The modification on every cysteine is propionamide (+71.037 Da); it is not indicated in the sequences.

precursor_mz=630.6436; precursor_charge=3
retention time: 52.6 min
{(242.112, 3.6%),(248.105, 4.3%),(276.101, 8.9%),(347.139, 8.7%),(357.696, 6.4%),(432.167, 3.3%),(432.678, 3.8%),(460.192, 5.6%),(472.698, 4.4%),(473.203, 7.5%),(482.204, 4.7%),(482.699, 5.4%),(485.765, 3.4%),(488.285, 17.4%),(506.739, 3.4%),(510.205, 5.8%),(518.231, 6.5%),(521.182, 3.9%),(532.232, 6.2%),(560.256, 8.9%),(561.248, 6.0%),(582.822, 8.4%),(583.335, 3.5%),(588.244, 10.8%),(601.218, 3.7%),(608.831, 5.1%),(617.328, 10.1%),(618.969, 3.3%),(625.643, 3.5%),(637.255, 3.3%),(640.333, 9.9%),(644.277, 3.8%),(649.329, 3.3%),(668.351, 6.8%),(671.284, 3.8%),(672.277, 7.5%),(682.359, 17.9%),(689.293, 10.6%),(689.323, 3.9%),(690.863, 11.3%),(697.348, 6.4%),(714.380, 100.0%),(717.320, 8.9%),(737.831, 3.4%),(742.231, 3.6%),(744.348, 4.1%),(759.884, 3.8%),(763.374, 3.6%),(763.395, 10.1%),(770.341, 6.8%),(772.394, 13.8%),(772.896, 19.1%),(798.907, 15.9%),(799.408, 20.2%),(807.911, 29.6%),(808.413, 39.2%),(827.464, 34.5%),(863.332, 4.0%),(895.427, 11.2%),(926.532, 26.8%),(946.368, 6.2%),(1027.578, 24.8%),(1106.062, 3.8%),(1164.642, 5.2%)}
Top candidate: TCAYTN[+0.9840]HTVLPEALER (0.99)
PTMs: deamidation on N6
Mass error: +5.3 ppm
Observed mass: 1888.909 Da
Annotated peaks: 248.105 a2 | 276.101 b2 | 347.139 b3 | 357.696 y6++ | 432.167 b7++ | 482.204 a4 | 482.699 b8++ | 488.285 y4 | 510.205 b4 | 532.232 b9++ | 582.822 y10++ | 617.328 y5 | 640.333 y11++ | 682.359 y12-NH3++ | 690.863 y12++ | 697.348 y6-NH3 | 714.380 y6 | 763.395 y13-H2O++ | 772.394 y13++ | 772.896 y13++ M+1 | 798.907 y14-H2O++ | 799.408 y14-NH3++ | 807.911 y14++ | 808.413 y14++ M+1 | 827.464 y7 | 863.332 b7 | 926.532 y8 | 946.368 b8-H2O | 1027.578 y9 | 1164.642 y10

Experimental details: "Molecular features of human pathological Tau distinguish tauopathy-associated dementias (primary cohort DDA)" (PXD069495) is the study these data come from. The material is from Homo sapiens. The sample: material: cerebral cortex; clinical group: Alzheimer disease; extract: sarkosyl-insoluble fraction. Protease: trypsin. MS/MS acquired on timsTOF Pro.